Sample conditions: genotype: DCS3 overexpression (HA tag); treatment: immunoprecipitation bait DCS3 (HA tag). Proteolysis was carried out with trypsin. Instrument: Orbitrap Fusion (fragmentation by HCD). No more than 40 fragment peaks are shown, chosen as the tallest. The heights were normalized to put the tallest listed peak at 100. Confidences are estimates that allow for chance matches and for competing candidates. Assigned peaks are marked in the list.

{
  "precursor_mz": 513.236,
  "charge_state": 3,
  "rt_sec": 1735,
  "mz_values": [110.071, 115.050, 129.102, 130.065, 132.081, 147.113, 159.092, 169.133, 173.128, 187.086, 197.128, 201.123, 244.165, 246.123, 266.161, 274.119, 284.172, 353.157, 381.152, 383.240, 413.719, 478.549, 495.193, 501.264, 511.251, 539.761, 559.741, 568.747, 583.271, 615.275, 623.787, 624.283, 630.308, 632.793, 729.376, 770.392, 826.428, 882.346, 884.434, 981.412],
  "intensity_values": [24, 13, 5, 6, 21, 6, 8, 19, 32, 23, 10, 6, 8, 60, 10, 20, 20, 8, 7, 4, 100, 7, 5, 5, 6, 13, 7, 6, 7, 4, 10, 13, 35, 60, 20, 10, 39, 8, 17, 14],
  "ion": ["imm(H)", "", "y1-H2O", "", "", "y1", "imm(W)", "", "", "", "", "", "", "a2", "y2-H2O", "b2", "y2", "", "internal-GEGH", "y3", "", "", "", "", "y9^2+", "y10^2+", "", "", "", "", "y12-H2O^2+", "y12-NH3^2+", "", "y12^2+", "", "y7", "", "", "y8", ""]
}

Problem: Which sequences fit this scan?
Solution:
1. SWGEGHNGSGWVHK (secure)
Probably mixed in: SLPVEEQPK [z=2] - b2 201.123, y2 244.165, y4 501.264, y5 630.308, y6 729.376, y7 826.428